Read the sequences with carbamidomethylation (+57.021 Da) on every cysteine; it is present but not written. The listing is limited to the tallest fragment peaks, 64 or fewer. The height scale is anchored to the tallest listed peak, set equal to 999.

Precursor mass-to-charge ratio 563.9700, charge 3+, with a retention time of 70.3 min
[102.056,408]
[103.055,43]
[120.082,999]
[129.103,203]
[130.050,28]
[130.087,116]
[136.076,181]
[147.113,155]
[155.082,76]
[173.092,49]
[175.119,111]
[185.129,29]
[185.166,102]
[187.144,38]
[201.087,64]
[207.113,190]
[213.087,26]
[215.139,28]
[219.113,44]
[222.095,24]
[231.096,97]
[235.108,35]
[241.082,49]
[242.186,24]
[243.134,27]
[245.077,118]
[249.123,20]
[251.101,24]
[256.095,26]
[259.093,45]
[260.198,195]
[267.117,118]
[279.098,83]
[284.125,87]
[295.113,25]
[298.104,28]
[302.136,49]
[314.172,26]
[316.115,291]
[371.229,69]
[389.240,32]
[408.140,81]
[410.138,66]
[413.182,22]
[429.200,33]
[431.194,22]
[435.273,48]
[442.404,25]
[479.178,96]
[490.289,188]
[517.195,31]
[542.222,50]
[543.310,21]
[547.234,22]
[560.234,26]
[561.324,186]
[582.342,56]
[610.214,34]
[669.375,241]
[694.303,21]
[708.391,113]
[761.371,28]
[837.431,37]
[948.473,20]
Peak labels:
175.119: y1
435.273: y3
582.342: y4
669.375: y5
215.139: b2
761.371: b7
187.144: a2
371.229: internal-IKE
102.056: Imm-E
120.082: Imm-F
Ranking: {"TIKESSDFISFFLR": "90%"}
Elemental formula: C79H120N18O23; Precursor error: +6.4 ppm; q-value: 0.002; Precursor neutral mass: 1688.888 Da

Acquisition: Sample details: material: cell pellet. The digestion used trypsin. Data were collected on Q Exactive.